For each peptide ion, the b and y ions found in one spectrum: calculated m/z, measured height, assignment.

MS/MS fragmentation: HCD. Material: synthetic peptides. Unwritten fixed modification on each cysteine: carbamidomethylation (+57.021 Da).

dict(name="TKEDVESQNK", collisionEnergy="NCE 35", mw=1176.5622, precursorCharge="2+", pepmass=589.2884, masses=np.array([147.113, 230.150, 261.156, 359.193, 389.214, 459.214, 474.219, 476.246, 538.765, 573.288, 605.289, 702.330, 704.357, 819.384, 948.427]), heights=np.array([160, 440, 260, 220, 40, 70, 100, 360, 180, 100, 280, 30, 260, 410, 1000]), ann=["y1+", "b2+", "y2+", "b3+", "y3+", "b8++", "b4+", "y4+", "y9++", "b5+", "y5+", "b6+", "y6+", "y7+", "y8+"])

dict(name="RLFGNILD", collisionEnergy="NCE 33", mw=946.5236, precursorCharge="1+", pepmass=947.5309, masses=np.array([270.192, 417.261, 474.282, 588.325, 701.409, 814.493]), heights=np.array([100, 40, 100, 130, 200, 1000]), ann=["b2+", "b3+", "b4+", "b5+", "b6+", "b7+"])

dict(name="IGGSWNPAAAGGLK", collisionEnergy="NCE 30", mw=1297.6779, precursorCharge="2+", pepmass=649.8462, masses=np.array([147.113, 171.113, 228.134, 315.166, 317.218, 342.706, 374.240, 399.727, 445.277, 501.246, 516.314, 593.304, 615.289, 684.404, 798.447, 984.526, 1071.558, 1128.580, 1185.601]), heights=np.array([30, 80, 50, 50, 20, 30, 90, 10, 100, 30, 90, 20, 50, 1000, 380, 150, 40, 60, 140]), ann=["y1+", "b2+", "b3+", "b4+", "y3+", "y8++", "y4+", "y9++", "y5+", "b5+", "y6+", "y13++", "b6+", "y8+", "y9+", "y10+", "y11+", "y12+", "y13+"])

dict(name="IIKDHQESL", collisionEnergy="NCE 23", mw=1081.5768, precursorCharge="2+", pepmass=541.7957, masses=np.array([132.102, 219.134, 227.175, 348.177, 355.270, 368.211, 428.712, 432.732, 470.297, 476.248, 485.254, 607.356, 613.294, 728.321, 735.415, 856.416, 864.457, 951.489, 969.500]), heights=np.array([40, 210, 320, 50, 20, 30, 290, 360, 50, 660, 410, 130, 70, 170, 130, 1000, 210, 40, 160]), ann=["y1+", "y2+", "b2+", "y3+", "b3+", "b6++", "y7++", "b7++", "b4+", "b8++", "y8++", "b5+", "y5+", "y6+", "b6+", "y7+", "b7+", "b8+", "y8+"])

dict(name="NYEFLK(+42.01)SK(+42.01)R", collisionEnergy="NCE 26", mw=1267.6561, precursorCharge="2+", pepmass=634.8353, masses=np.array([175.119, 278.114, 345.224, 358.227, 407.156, 431.761, 432.257, 496.282, 554.225, 577.814, 602.362, 667.309, 715.446, 837.414, 862.515, 991.557, 1094.552, 1154.620]), heights=np.array([130, 540, 130, 50, 490, 100, 680, 40, 130, 100, 670, 60, 530, 60, 920, 1000, 10, 20]), ann=["y1+", "b2+", "y2+", "y5++", "b3+", "y6++", "y3+", "y7++", "b4+", "y8++", "y4+", "b5+", "y5+", "b6+", "y6+", "y7+", "b8+", "y8+"])

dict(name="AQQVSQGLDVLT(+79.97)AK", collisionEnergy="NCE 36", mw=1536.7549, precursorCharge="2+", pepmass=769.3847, masses=np.array([147.113, 200.103, 218.150, 328.162, 399.164, 427.230, 611.316, 726.343, 896.449, 1111.539]), heights=np.array([210, 1000, 130, 890, 60, 70, 70, 100, 210, 200]), ann=["y1+", "b2+", "y2+", "b3+", "y3+", "b4+", "y5+", "y6+", "y8+", "y10+"])

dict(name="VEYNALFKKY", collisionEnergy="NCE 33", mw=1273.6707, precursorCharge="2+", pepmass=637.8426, masses=np.array([182.081, 229.118, 310.176, 385.234, 392.182, 438.271, 442.255, 506.225, 523.787, 577.262, 585.340, 588.308, 690.346, 698.424, 769.461, 837.414, 883.504, 1046.567, 1175.609]), heights=np.array([130, 1000, 460, 20, 80, 360, 70, 30, 320, 100, 310, 150, 30, 200, 230, 10, 300, 470, 140]), ann=["y1+", "b2+", "y2+", "y6++", "b3+", "y3+", "y7++", "b4+", "y8++", "b5+", "y4+", "y9++", "b6+", "y5+", "y6+", "b7+", "y7+", "y8+", "y9+"])

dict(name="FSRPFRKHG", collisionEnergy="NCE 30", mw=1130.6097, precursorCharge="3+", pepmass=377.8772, masses=np.array([213.098, 235.108, 341.193, 371.211, 391.209, 396.219, 449.262, 460.267, 492.778, 497.294, 528.796, 644.363, 741.415]), heights=np.array([220, 20, 90, 150, 40, 70, 50, 390, 1000, 30, 30, 60, 180]), ann=["y2+", "b2+", "y3+", "y6++", "b3+", "b6++", "y7++", "b7++", "y8++", "y4+", "b8++", "y5+", "y6+"])

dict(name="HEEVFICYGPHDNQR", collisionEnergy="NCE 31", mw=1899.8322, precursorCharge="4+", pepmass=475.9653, masses=np.array([175.119, 267.109, 303.178, 335.157, 382.830, 383.683, 396.151, 412.194, 417.220, 420.524, 493.726, 495.220, 532.247, 573.741, 630.283, 642.288, 669.306, 755.372, 766.359, 823.381, 986.444]), heights=np.array([70, 230, 40, 190, 30, 280, 330, 490, 170, 20, 550, 890, 270, 1000, 260, 710, 160, 90, 230, 400, 170]), ann=["y1+", "b2+", "y2+", "y5++", "y9+++", "y6++", "b3+", "y7++", "y3+", "y10+++", "y8++", "b4+", "y4+", "y9++", "y10++", "b5+", "y5+", "b6+", "y6+", "y7+", "y8+"])

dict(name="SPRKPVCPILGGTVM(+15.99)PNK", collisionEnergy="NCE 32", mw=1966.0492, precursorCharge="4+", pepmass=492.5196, masses=np.array([131.081, 147.113, 179.608, 185.092, 235.148, 253.126, 261.156, 275.818, 302.660, 333.208, 345.864, 353.184, 358.208, 413.224, 455.255, 461.750, 469.288, 488.278, 505.244, 518.292, 523.289, 574.834, 603.345, 604.312, 631.856, 651.831, 665.409, 682.379, 705.360, 731.914, 762.381, 819.403, 825.440, 1035.577]), heights=np.array([20, 190, 20, 40, 10, 30, 160, 20, 70, 30, 20, 40, 830, 310, 20, 210, 40, 120, 530, 1000, 10, 260, 170, 220, 200, 20, 60, 170, 30, 40, 50, 100, 40, 20]), ann=["y2++", "y1+", "y3++", "b2+", "b4++", "y4++", "y2+", "b7+++", "y5++", "b6++", "b9+++", "y6++", "y3+", "b7++", "b13+++", "b8++", "b4+", "b14+++", "y4+", "b9++", "y10++", "b10++", "b11++", "y5+", "b12++", "y12++", "b6+", "b13++", "y6+", "b14++", "y7+", "y8+", "b7+", "b9+"])

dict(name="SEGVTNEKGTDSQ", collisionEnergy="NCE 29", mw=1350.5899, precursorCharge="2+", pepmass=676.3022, masses=np.array([147.076, 217.082, 234.108, 274.103, 373.172, 474.219, 507.205, 635.299, 764.342, 878.385, 1118.496, 1205.528]), heights=np.array([370, 110, 240, 70, 30, 140, 40, 90, 70, 1000, 120, 100]), ann=["y1+", "b2+", "y2+", "b3+", "b4+", "b5+", "y5+", "y6+", "y7+", "y8+", "b11+", "b12+"])

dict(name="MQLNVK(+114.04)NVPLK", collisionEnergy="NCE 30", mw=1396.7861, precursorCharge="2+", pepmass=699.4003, masses=np.array([147.113, 260.106, 260.197, 357.250, 373.190, 456.318, 487.233, 513.309, 569.851, 570.361, 586.302, 633.880, 812.499, 828.440, 911.567, 1025.610, 1041.551, 1138.694, 1266.753]), heights=np.array([210, 1000, 80, 840, 200, 80, 100, 50, 140, 240, 110, 40, 440, 30, 280, 610, 120, 660, 30]), ann=["y1+", "b2+", "y2+", "y3+", "b3+", "y4+", "b4+", "y8++", "y9++", "y5+", "b5+", "y10++", "y6+", "b6+", "y7+", "y8+", "b8+", "y9+", "y10+"])

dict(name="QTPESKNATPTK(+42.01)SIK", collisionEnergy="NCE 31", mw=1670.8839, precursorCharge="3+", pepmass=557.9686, masses=np.array([147.113, 230.114, 260.197, 347.229, 358.221, 408.745, 517.334, 565.332, 608.848, 618.382, 673.370, 715.435, 721.896, 772.420, 816.483, 887.520, 1001.563, 1129.658, 1216.690]), heights=np.array([50, 140, 10, 40, 240, 20, 50, 30, 130, 70, 40, 1000, 870, 40, 140, 100, 130, 10, 30]), ann=["y1+", "b2+", "y2+", "y3+", "y6++", "y7++", "y4+", "y10++", "y11++", "y5+", "y12++", "y6+", "y13++", "y14++", "y7+", "y8+", "y9+", "y10+", "y11+"])

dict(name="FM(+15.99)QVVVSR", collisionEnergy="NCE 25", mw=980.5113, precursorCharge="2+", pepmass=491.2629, masses=np.array([175.119, 262.151, 295.111, 344.211, 361.219, 417.729, 423.170, 460.288, 522.238, 559.356, 621.307, 687.415, 720.375, 834.450]), heights=np.array([30, 100, 280, 10, 160, 220, 150, 370, 100, 300, 40, 1000, 20, 40]), ann=["y1+", "y2+", "b2+", "y6++", "y3+", "y7++", "b3+", "y4+", "b4+", "y5+", "b5+", "y6+", "b6+", "y7+"])